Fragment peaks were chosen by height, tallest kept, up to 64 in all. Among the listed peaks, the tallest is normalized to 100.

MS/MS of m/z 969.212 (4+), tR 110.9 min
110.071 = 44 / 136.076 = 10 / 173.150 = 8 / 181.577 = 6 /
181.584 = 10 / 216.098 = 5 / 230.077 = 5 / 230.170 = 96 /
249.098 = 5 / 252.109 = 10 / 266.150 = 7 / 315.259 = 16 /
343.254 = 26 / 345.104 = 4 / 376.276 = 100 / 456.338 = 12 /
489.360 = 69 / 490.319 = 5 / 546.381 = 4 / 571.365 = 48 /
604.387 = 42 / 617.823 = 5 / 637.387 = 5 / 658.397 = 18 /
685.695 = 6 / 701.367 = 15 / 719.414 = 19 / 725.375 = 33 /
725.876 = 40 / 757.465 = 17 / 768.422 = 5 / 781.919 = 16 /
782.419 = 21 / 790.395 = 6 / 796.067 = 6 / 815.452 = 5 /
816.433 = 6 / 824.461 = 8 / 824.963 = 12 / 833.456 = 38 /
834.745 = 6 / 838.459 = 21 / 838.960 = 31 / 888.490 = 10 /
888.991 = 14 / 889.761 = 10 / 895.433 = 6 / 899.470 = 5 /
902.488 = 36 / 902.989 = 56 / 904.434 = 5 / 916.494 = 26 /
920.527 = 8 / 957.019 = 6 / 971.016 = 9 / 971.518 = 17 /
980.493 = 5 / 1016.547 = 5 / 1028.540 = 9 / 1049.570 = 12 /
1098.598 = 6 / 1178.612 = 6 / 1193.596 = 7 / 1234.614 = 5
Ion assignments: immonium H = 110.071 | immonium Y = 136.076 | int ND = 230.077 | tag ion = 230.170 | int HN = 252.109 | a1 = 315.259 | b1 = 343.254 | int NDD = 345.104 | y1 = 376.276 | b2 = 456.338 | y2 = 489.360 | b3 = 571.365 | y3 = 604.387 | b4 = 658.397 | b15^3+ = 685.695 | y4 = 719.414 | b10^2+ = 725.375 | b10^2+ isotope = 725.876 | b5 = 757.465 | b11^2+ = 781.919 | b11^2+ isotope = 782.419 | y5-H2O = 815.452 | y5-NH3 = 816.433 | y5 = 833.456 | b12^2+ = 838.459 | b12^2+ isotope = 838.960 | b13^2+ = 902.488 | b13^2+ isotope = 902.989 | y6-CH4SO = 916.494 | b6 = 920.527 | b14^2+ = 971.016 | b14^2+ isotope = 971.518 | y6 = 980.493 | b7 = 1049.570 | b8 = 1178.612
Ranked matches:
1. (+229.16)-LIDSVYEERDIIQHNT(+79.97)NDDNSLM(+15.99)NDDIK(+229.16) (confidence 50%)
2. (+229.16)-LIDSVYEERDIIQHNTNDDNS(+79.97)LM(+15.99)NDDIK(+229.16) (confidence 50%)
The fragments leave the site open.
Source protein: Vacuolar fusion protein MON1, putative (PF3D7_1352800, Q8IDH2)

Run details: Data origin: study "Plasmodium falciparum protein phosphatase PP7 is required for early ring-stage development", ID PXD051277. This sample is of Plasmodium falciparum 3D7 origin. The protease used was trypsin. The measurements used Orbitrap Eclipse as the mass spectrometer and HCD for fragmentation.